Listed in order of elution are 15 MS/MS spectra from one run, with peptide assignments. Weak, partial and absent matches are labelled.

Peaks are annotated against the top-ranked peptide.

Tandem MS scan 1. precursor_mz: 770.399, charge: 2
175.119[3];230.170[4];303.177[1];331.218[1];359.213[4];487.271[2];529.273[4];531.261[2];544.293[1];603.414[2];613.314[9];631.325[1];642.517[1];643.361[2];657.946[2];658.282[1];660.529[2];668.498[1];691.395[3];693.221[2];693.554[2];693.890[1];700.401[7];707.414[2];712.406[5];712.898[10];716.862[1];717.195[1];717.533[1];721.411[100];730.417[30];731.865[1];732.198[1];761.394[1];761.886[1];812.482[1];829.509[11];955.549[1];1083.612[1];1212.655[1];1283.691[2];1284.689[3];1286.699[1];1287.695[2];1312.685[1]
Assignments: {"175.119": "y(1)", "230.170": "cleaved tag", "331.218": "a(1)", "359.213": "b(1)", "487.271": "b(2)", "544.293": "b(3)", "603.414": "y(3)", "613.314": "b(4)-H3PO4", "721.411": "p-H3PO4^2", "761.394": "p-H2O^2", "761.886": "p-NH3^2", "812.482": "y(5)-NH3", "829.509": "y(5)", "955.549": "y(7)-H3PO4", "1083.612": "y(8)-H3PO4"}
Likeliest peptide: (tmt)-EQGS(ph)PEK(tmt)AR
Match confidence: fair
Other possibilities: none

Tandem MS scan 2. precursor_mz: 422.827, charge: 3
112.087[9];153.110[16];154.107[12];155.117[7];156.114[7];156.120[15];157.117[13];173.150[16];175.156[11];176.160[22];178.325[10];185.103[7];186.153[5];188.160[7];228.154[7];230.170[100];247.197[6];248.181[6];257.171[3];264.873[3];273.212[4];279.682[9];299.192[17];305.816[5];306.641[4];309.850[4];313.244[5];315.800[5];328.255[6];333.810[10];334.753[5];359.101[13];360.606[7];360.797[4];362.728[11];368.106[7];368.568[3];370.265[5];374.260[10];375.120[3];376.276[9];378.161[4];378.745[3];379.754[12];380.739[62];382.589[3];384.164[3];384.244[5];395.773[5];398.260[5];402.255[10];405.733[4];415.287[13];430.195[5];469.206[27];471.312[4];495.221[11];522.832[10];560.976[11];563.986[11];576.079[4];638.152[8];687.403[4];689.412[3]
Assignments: none made
Likeliest peptide: not identified

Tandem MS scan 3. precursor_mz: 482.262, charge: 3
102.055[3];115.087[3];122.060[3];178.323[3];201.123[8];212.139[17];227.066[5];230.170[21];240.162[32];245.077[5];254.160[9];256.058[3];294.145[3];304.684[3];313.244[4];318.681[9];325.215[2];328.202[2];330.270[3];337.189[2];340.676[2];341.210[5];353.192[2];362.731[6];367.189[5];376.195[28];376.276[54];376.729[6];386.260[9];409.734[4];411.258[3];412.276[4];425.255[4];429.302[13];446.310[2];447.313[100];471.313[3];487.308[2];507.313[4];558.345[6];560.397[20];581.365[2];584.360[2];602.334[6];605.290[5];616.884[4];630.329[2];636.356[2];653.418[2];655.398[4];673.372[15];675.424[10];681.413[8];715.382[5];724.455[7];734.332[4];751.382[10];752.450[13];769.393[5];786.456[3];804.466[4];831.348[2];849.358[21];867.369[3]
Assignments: none made
Likeliest peptide: unknown

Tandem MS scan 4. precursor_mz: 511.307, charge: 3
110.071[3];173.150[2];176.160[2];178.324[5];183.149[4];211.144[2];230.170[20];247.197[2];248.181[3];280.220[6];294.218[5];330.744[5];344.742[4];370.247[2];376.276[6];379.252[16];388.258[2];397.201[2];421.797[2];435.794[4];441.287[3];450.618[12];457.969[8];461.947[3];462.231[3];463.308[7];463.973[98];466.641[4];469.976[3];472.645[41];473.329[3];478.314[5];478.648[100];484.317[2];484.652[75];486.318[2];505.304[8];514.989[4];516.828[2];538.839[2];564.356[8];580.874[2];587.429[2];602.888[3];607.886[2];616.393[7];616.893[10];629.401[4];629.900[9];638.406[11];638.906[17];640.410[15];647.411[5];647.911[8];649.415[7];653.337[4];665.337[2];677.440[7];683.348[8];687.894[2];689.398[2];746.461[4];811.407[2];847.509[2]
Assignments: {"230.170": "cleaved tag", "294.218": "b(1)^2", "344.742": "b(2)^2", "376.276": "y(1)", "379.252": "b(3)-H3PO4^2", "435.794": "b(4)-H3PO4^2", "463.308": "y(2)", "478.648": "p-H3PO4^3", "486.318": "b(5)-H3PO4^2", "505.304": "p-H2O^3", "564.356": "y(3)", "587.429": "b(1)", "677.440": "y(4)", "746.461": "y(5)-H3PO4", "847.509": "y(6)-H3PO4"}
Likeliest peptide: (tmt)-K(tmt)TS(ph)LTSK(tmt)
Match confidence: good
Other possibilities: none
PTMs: a TMT 6/10/11-plex tag on the N-terminus, a TMT 6/10/11-plex tag on K1, phosphorylation on S3 and a TMT 6/10/11-plex tag on K7; Formula: C56[13C]12H122N12[15N]3O21P; Order not fixed by the main ion series: none

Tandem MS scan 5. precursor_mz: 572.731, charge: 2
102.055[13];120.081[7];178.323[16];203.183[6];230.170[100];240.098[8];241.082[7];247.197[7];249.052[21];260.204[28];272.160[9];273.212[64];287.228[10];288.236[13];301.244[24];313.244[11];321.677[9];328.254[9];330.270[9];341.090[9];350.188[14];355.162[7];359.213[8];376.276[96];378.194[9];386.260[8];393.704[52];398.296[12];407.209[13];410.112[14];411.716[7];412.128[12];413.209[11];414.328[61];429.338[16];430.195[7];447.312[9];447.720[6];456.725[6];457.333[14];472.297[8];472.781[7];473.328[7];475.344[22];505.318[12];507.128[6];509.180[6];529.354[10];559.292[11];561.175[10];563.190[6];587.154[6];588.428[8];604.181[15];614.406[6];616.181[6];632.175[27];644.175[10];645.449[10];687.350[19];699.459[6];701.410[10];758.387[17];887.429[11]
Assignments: none made
Likeliest peptide: unassigned

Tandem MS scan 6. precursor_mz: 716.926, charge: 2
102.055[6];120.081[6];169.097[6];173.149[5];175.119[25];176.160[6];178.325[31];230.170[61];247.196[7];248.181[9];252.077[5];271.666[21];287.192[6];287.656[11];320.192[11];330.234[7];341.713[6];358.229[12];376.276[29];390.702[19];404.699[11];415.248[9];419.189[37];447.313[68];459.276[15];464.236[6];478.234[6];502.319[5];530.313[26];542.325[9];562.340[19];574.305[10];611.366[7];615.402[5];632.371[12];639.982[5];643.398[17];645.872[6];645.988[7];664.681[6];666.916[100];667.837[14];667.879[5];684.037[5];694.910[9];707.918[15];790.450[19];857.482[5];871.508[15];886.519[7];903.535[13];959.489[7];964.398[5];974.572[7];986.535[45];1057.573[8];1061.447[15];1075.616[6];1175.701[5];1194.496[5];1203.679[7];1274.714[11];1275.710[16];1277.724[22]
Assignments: {"102.055": "immonium E", "230.170": "cleaved tag", "287.192": "b(1)", "330.234": "a(2)", "358.229": "b(2)", "376.276": "y(1)", "447.313": "y(2)", "574.305": "b(4)", "707.918": "p-H2O^2", "986.535": "b(8)", "1057.573": "b(9)", "1075.616": "y(8)"}
Likeliest peptide: (tmt)-GASEAIVEAK(tmt)
Match confidence: fair
Other possibilities: none

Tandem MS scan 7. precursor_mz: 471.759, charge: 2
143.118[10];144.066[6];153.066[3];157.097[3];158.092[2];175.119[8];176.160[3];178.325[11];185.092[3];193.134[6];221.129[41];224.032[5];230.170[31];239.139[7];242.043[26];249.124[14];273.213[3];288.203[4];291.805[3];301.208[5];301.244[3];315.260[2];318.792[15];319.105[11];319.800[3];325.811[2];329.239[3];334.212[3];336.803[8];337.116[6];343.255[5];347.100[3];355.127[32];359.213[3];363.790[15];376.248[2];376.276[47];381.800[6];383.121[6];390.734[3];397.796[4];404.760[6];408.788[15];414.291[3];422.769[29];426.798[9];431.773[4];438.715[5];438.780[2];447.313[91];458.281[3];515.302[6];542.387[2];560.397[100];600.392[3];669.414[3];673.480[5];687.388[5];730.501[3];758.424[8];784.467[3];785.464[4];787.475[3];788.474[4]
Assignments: none made
Likeliest peptide: no confident match

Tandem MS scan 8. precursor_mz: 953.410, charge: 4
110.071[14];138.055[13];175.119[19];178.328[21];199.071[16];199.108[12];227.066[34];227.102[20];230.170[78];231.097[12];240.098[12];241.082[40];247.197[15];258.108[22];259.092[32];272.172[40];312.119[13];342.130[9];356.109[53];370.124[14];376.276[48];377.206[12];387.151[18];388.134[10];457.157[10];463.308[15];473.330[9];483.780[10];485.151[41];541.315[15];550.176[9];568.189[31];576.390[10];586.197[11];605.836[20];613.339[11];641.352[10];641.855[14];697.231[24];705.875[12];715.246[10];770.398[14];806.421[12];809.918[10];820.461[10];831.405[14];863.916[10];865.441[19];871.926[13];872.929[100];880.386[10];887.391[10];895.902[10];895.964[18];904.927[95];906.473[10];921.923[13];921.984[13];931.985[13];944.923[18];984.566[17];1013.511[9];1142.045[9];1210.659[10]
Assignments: none made
Likeliest peptide: no peptide assigned

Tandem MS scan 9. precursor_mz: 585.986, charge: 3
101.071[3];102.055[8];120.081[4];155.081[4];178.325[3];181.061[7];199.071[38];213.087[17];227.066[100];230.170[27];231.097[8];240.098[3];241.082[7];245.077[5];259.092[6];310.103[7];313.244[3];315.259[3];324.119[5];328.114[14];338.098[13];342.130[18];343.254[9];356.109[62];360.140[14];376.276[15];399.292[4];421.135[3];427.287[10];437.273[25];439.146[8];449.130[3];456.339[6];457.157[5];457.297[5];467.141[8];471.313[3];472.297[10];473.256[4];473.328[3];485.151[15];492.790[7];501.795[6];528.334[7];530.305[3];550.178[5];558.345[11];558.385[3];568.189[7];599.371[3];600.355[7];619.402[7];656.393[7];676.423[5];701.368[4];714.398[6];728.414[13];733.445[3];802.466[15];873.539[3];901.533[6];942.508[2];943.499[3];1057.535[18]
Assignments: none made
Likeliest peptide: no peptide assigned

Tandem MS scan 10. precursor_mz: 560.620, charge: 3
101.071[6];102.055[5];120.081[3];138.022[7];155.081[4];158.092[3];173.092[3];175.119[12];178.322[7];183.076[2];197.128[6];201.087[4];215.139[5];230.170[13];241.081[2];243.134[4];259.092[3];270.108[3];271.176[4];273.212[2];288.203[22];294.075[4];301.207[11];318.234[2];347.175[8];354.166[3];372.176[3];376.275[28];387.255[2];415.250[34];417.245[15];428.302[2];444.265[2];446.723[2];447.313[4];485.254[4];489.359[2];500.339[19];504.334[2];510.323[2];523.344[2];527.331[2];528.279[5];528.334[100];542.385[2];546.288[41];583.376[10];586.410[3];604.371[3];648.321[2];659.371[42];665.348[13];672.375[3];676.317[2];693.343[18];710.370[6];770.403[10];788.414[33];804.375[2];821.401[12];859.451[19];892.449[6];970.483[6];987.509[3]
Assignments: {"102.055": "immonium E", "158.092": "y(1)-NH3", "175.119": "y(1)", "230.170": "cleaved tag", "271.176": "y(2)-NH3", "288.203": "y(2)", "354.166": "EEI-H2O internal", "372.176": "EEI internal", "417.245": "y(3)", "446.723": "b(5)^2", "528.279": "y(4)-H2O", "546.288": "y(4)", "659.371": "y(5)", "770.403": "y(6)-H2O", "788.414": "y(6)", "892.449": "b(5)"}
Likeliest peptide: (tmt)-S(ph)LRPEEIEELR
Match confidence: fair
Other possibilities: none

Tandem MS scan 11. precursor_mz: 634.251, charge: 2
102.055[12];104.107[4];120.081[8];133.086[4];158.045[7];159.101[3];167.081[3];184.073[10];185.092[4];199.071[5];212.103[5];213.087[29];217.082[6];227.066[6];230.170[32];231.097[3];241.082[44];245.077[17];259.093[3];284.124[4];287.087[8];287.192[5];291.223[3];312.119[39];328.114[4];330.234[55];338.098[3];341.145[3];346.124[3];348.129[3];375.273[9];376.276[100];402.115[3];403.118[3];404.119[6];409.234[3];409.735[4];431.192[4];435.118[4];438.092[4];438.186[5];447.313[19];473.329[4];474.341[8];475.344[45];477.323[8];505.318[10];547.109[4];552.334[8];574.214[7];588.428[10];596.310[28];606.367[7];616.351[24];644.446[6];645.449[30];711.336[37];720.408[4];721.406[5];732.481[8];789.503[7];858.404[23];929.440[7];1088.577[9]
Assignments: {"102.055": "immonium E", "120.081": "immonium F", "230.170": "cleaved tag", "241.082": "b(2)-H3PO4", "312.119": "b(3)-H3PO4", "376.276": "y(1)", "447.313": "y(2)", "574.214": "b(5)-H3PO4", "596.310": "y(3)", "711.336": "y(4)", "858.404": "y(5)", "929.440": "y(6)"}
Likeliest peptide: (ac)-S(ph)EAFDC(mmts)AK(tmt)
Match confidence: firm
Other possibilities: none
PTMs: acetylation on the N-terminus, phosphorylation on S1, methylthio (MMTS) blocking on C6 and a TMT 6/10/11-plex tag on K8; Formula: C47[13C]4H80N10[15N]O20PS2; Order not fixed by the main ion series: S1-E2

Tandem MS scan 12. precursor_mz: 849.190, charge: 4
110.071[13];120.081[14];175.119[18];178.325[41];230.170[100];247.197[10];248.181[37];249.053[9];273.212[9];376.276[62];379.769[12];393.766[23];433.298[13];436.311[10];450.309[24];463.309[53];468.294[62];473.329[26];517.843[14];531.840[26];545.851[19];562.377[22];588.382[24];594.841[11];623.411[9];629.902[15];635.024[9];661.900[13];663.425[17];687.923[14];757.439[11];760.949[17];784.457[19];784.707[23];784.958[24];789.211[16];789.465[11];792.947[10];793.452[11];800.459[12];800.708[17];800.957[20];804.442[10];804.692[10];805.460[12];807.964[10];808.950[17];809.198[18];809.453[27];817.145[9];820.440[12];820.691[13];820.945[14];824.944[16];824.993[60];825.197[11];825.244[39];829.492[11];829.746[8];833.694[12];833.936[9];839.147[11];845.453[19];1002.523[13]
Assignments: none made
Likeliest peptide: no reliable match

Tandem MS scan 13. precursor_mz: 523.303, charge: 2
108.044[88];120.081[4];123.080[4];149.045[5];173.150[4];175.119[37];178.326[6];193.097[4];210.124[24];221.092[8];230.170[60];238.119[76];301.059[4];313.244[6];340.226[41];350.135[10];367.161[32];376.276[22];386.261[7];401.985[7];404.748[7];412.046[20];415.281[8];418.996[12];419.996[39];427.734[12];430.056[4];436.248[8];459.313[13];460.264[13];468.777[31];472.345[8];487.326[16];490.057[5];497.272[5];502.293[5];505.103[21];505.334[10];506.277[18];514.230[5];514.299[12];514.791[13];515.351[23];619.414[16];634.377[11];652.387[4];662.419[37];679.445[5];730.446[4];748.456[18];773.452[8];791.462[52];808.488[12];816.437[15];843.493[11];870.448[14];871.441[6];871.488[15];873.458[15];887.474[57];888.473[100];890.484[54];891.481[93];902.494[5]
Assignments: none made
Likeliest peptide: no reliable match

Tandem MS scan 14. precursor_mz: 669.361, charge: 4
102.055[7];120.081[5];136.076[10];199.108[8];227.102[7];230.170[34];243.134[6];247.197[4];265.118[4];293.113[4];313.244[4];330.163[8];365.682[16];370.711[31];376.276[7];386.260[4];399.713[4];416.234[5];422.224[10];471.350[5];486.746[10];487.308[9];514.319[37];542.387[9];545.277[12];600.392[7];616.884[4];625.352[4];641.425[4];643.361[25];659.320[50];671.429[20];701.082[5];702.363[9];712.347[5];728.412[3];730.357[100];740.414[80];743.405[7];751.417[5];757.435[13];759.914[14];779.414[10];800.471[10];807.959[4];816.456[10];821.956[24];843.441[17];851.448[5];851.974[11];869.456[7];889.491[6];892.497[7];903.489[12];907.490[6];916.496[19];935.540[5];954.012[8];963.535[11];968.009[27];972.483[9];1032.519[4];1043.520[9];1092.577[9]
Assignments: none made
Likeliest peptide: none found

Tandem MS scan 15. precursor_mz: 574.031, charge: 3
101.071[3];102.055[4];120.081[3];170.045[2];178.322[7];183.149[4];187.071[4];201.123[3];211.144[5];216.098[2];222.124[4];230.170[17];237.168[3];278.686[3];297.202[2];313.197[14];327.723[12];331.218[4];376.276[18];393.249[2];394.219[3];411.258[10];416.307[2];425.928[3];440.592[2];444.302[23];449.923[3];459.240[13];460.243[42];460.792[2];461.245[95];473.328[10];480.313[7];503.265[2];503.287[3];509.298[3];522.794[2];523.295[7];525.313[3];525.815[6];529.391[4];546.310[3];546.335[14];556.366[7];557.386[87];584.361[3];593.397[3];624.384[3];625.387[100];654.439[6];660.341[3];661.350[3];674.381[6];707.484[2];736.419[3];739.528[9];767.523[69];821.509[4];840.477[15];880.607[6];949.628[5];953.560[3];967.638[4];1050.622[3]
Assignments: none made
Likeliest peptide: unassigned

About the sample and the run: The sample was prepared from Mus musculus. Enzyme: trypsin. MS instrument: Orbitrap Fusion Lumos.